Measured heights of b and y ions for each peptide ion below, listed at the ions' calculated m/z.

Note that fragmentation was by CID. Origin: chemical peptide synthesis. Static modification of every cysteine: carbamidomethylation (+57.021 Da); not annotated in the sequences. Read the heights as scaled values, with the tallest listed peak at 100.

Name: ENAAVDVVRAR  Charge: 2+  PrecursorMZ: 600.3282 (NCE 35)
175.12; 7 = y1,
244.09; 5 = b2,
246.16; 8 = y2,
315.13; 10 = b3,
358.21; 10 = y6++,
386.17; 11 = b4,
402.26; 4 = y3,
407.75; 8 = y7++,
443.27; 10 = y8++,
477.75; 1 = b9++,
478.79; 17 = y9++,
485.24; 12 = b5,
501.33; 10 = y4,
535.81; 100 = y10++,
699.33; 15 = b7,
715.42; 18 = y6,
798.40; 8 = b8,
814.49; 9 = y7,
885.53; 4 = y8,
954.50; 7 = b9,
956.56; 1 = y9,
1025.54; 16 = b10

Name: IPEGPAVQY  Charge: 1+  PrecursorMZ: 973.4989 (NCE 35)
310.14; 6 = y2,
340.19; 1 = b3,
397.21; 2 = b4,
409.21; 4 = y3,
565.30; 17 = b6,
577.30; 26 = y5,
634.32; 33 = y6,
664.37; 100 = b7,
763.36; 8 = y7,
792.43; 80 = b8,
860.41; 34 = y8

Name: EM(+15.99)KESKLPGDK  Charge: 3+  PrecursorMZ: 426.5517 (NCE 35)
147.11; 5 = y1,
208.61; 10 = y4++,
265.15; 10 = y5++,
372.72; 100 = y7++,
405.18; 30 = b3,
416.21; 40 = y4,
501.28; 5 = y9++,
529.30; 10 = y5,
534.22; 15 = b4,
566.27; 10 = b10++

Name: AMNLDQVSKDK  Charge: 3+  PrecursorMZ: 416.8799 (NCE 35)
203.08; 6 = b2,
352.70; 1 = y6++,
410.21; 3 = y7++,
466.76; 6 = y8++,
523.78; 100 = y9++,
589.30; 9 = y10++

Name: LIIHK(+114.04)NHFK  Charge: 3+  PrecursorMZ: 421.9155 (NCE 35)
227.18; 11 = b2,
294.18; 2 = y2,
394.21; 3 = y5++,
462.74; 12 = y6++,
485.78; 3 = b7++,
519.29; 100 = y7++,
545.28; 1 = y4,
559.32; 3 = b8++,
575.83; 27 = y8++,
787.42; 2 = y5

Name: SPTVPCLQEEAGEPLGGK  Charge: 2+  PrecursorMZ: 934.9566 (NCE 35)
385.21; 6 = b4,
471.29; 13 = y5,
600.34; 1 = y6,
657.36; 6 = y7,
728.39; 6 = y8,
742.86; 54 = y14++,
755.38; 2 = b7,
792.39; 9 = y15++,
842.91; 2 = y16++,
857.44; 5 = y9,
883.43; 2 = b8,
891.44; 3 = y17++,
986.48; 7 = y10,
1012.48; 2 = b9,
1114.54; 6 = y11,
1141.52; 2 = b10,
1212.56; 2 = b11,
1227.62; 4 = y12,
1387.65; 2 = y13,
1398.62; 8 = b13,
1484.70; 100 = y14,
1583.77; 2 = y15,
1608.76; 2 = b15

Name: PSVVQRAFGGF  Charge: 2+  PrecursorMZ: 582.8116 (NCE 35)
166.09; 5 = y1,
185.09; 10 = b2,
223.11; 7 = y2,
280.13; 10 = y3,
284.16; 24 = b3,
334.20; 8 = b6++,
369.72; 10 = b7++,
383.23; 16 = b4,
391.70; 2 = y7++,
427.20; 24 = y4,
441.24; 3 = y8++,
443.25; 23 = b8++,
471.76; 15 = b9++,
490.77; 6 = y9++,
498.23; 12 = y5,
500.27; 43 = b10++,
511.29; 14 = b5,
534.29; 3 = y10++,
654.34; 50 = y6,
667.39; 27 = b6,
738.43; 56 = b7,
782.39; 93 = y7,
881.46; 100 = y8,
885.49; 42 = b8,
942.52; 10 = b9,
980.53; 60 = y9,
999.54; 12 = b10,
1067.56; 30 = y10

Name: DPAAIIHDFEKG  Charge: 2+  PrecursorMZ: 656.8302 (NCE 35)
204.13; 2 = y2,
213.09; 1 = b2,
284.12; 7 = b3,
355.16; 13 = b4,
423.21; 1 = y7++,
468.25; 13 = b5,
480.25; 6 = y4,
515.27; 5 = y9++,
550.79; 8 = y10++,
555.27; 2 = b10++,
581.33; 11 = b6,
595.27; 8 = y5,
599.32; 100 = y11++,
619.31; 8 = b11++,
718.39; 7 = b7,
732.33; 18 = y6,
833.42; 6 = b8,
845.42; 23 = y7,
958.50; 18 = y8,
980.48; 5 = b9,
1029.54; 8 = y9,
1100.57; 2 = y10,
1109.53; 20 = b10

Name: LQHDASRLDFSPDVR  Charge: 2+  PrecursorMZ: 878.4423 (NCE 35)
274.19; 39 = y2,
486.27; 1 = y4,
494.24; 3 = b4,
552.79; 1 = y9++,
565.27; 2 = b5,
573.30; 3 = y5,
631.83; 13 = y11++,
635.81; 1 = b11++,
689.34; 3 = y12++,
720.37; 44 = y6,
741.85; 2 = b13++,
757.87; 3 = y13++,
791.39; 3 = b14++,
808.41; 4 = b7,
821.90; 3 = y14++,
835.39; 7 = y7,
921.49; 3 = b8,
948.48; 3 = y8,
1036.52; 52 = b9,
1183.59; 4 = b10,
1262.65; 5 = y11,
1270.62; 3 = b11,
1367.67; 1 = b12,
1482.70; 100 = b13,
1581.77; 6 = b14

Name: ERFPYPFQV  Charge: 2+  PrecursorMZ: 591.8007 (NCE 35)
246.14; 6 = y2,
286.15; 2 = b2,
393.21; 1 = y3,
395.70; 2 = b6++,
433.22; 5 = b3,
469.23; 7 = b7++,
490.27; 42 = y4,
533.26; 100 = b8++,
693.34; 43 = b5,
750.38; 5 = y6,
790.39; 2 = b6,
897.45; 4 = y7,
937.46; 12 = b7,
1065.52; 2 = b8